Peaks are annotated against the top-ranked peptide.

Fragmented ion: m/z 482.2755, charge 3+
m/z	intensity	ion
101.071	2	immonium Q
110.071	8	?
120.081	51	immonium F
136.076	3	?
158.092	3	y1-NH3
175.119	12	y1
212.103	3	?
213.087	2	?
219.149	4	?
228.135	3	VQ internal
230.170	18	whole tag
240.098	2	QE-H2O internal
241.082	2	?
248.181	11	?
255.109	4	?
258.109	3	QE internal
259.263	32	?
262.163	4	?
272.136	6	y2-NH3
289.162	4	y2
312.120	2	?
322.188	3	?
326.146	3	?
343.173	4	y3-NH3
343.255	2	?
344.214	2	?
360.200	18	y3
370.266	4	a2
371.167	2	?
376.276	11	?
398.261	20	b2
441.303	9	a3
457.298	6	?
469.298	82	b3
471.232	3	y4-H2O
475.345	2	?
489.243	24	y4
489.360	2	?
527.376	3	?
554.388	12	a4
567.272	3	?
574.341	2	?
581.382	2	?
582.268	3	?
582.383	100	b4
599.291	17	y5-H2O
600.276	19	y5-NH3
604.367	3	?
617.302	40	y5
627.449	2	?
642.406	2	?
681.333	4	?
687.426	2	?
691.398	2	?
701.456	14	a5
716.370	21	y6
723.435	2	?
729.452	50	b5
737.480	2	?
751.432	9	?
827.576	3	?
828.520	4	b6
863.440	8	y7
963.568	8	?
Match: (+229.16)-PAALFVQEANR [very high]
Modified residues: a TMT 6/10/11-plex tag on the N-terminus | Chemical formula: C62[13C]4H106N17[15N]O18 | Calculated monoisotopic mass: 1443.8037 Da | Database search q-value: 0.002 | Protein match: HPr-like protein Crh (crh, O06976) | Taxon: Bacillus subtilis | Precursor neutral mass: 1443.805 Da

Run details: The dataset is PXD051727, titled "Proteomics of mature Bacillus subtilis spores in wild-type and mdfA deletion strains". The biological material was derived from Bacillus subtilis PY79. Experimental condition: strain: PY79; material: mature spores; extract: high pH reversed-phase peptide fraction; fraction: 6. Digested with trypsin. Instrument of acquisition: Orbitrap Fusion.